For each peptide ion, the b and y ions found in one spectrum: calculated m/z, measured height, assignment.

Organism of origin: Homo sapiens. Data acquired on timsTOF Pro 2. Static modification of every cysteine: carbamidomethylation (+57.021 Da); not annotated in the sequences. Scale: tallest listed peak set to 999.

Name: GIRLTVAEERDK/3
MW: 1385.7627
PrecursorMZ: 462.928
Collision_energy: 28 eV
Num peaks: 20
262.140 372 y2
271.176 627 b5++
327.214 722 b3
338.667 315 y5++
374.185 264 y6++
418.241 302 y3
423.719 452 y7++
440.298 223 b4
541.346 487 b5
547.283 528 y4
608.836 420 y10++
620.836 690 b11++
640.414 891 b6
676.326 773 y5
711.451 191 b7
747.363 999 y6
840.494 331 b8
846.432 200 y7
947.479 299 y8
969.536 156 b9

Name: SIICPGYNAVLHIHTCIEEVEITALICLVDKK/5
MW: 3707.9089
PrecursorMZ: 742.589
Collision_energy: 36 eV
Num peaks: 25
275.208 437 y2
390.235 539 y3
474.238 329 b4
489.303 392 y4
494.797 488 y8++
530.315 545 y9++
580.839 641 y10++
602.387 403 y5
628.312 522 b6
637.381 471 y11++
762.418 409 y6
815.958 659 y14++
875.502 653 y7
880.479 601 y15++
905.419 471 b8
988.586 999 y8
1017.036 414 y17++
1059.623 534 y9
1067.560 539 y18++
1075.524 454 b10
1136.090 743 y19++
1160.671 698 y10
1273.755 443 y11
1402.797 312 y12
1417.714 324 b25++

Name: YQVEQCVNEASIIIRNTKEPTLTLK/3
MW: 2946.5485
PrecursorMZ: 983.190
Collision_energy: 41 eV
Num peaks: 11
292.129 930 b2
391.198 666 b3
520.240 746 b4
672.429 632 y6
808.329 999 b6
1144.657 850 y10
1150.636 390 y20++
1214.665 930 y21++
1279.186 758 y22++
1328.721 218 y23++
1421.637 712 b12

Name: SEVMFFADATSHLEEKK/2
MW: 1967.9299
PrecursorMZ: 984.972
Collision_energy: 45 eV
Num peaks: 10
316.150 999 b3
533.293 506 y4
646.377 736 y5
870.468 277 y7
971.516 297 y8
998.429 412 b9
1042.553 364 y9
1099.476 317 b10
1157.580 277 y10
1228.617 506 y11

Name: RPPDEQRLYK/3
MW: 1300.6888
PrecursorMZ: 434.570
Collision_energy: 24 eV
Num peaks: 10
254.161 992 b2
354.214 999 y5++
418.735 972 y6++
466.241 401 b4
496.767 612 b8++
524.775 788 y8++
578.299 904 b9++
595.283 61 b5
723.342 544 b6
951.489 136 y7

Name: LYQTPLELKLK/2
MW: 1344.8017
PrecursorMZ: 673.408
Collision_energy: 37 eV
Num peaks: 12
277.155 259 b2
388.292 608 y3
405.213 345 b3
501.376 381 y4
506.261 463 b4
630.419 377 y5
743.503 250 y6
840.555 999 y7
845.440 463 b7
941.603 395 y8
1069.662 422 y9
1232.725 395 y10

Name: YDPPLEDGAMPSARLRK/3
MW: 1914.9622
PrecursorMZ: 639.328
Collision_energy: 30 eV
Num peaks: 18
279.098 226 b2
376.150 132 b3
414.264 76 y7++
473.203 163 b4
479.784 125 y8++
543.814 287 y10++
586.287 67 b5
601.327 257 y11++
665.848 124 y12++
715.330 112 b6
722.390 102 y13++
770.917 711 y14++
819.443 999 y15++
827.521 103 y7
830.357 67 b7
876.957 160 y16++
958.561 122 y8
1086.620 105 y10

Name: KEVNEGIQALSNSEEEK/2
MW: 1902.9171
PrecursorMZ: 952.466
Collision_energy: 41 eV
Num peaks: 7
600.299 999 b5
735.316 945 y6
822.348 760 y7
1006.469 977 y9
1082.584 445 b10
1247.611 304 y11
1304.633 239 y12